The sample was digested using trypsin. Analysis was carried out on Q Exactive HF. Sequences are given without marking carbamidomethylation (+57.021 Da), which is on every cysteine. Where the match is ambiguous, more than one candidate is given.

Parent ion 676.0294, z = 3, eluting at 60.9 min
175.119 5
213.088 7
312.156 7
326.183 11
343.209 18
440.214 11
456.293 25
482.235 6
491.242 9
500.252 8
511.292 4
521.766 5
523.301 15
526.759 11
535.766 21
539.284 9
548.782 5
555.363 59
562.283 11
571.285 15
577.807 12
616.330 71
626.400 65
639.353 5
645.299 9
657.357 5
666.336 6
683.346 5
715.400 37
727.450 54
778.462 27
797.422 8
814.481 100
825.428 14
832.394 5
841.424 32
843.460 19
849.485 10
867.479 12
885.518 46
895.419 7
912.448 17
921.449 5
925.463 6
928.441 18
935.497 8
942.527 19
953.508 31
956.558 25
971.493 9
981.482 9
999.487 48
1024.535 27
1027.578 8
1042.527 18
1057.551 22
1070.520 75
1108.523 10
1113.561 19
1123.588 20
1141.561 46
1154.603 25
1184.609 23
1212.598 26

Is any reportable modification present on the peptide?
No, nothing to report.

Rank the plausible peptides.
{"GTDSQRPVSAAAASTAVLPAR": "99%"}

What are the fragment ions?
y8+ 814.481; b11+ 1070.520; y6+ 626.400; y5+ 555.363; y7+ 727.450; b10+ 999.487; y9+ 885.518; b12+ 1141.561; b8+ 841.424; b13+ 1212.598; y10+ 956.558; y4+ 456.293; a13+ 1184.609; b11++ 535.766; a12+ 1113.561; y3+ 343.209; a11+ 1042.527; b9+ 928.441; b12++ 571.285; y3-NH3+ 326.183; b12-H2O++ 562.283; b11-H2O++ 526.759; b10-H2O++ 491.242; b6+ 645.299; a10+ 971.493; b10-H2O+ 981.482; b10++ 500.252; y1+ 175.119

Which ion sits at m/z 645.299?
Ion b6+ is the peak at m/z 645.299: the first 6 residues (GTDSQR), charge 1+.

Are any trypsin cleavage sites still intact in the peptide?
No missed cleavages.